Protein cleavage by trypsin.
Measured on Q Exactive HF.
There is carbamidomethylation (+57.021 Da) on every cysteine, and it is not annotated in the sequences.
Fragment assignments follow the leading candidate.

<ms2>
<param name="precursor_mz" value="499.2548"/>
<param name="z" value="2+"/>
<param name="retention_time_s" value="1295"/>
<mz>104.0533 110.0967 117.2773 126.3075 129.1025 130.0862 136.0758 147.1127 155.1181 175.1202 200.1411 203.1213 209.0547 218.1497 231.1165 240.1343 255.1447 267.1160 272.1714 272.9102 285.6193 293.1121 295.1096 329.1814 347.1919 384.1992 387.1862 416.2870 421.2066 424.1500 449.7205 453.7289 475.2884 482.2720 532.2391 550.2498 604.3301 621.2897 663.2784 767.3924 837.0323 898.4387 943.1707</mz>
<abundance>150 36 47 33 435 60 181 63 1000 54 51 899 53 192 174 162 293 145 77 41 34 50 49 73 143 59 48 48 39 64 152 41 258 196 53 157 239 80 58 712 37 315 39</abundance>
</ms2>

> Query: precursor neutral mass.
That works out to 996.495 Da: (m/z − 1.00728) × 2.

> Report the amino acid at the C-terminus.
Lysine, symbol K.

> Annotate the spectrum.
104.05 = Imm-M, 129.10 = y1-18, 130.09 = y1-17, 136.08 = Imm-Y, 147.11 = y1, 200.14 = y2-18, 203.12 = a2, 218.15 = y2, 231.12 = b2, 267.12 = int. MY-28, 293.11 = int. YE, 295.11 = int. MY, 329.18 = y3-18, 347.19 = y3, 384.20 = y6^2, 387.19 = int. EKE, 421.21 = int. YEK, 449.72 = y7^2, 475.29 = y4, 550.25 = int. YEKE, 604.33 = y5, 767.39 = y6, 898.44 = y7

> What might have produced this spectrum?
- VMYEKEAK: 99%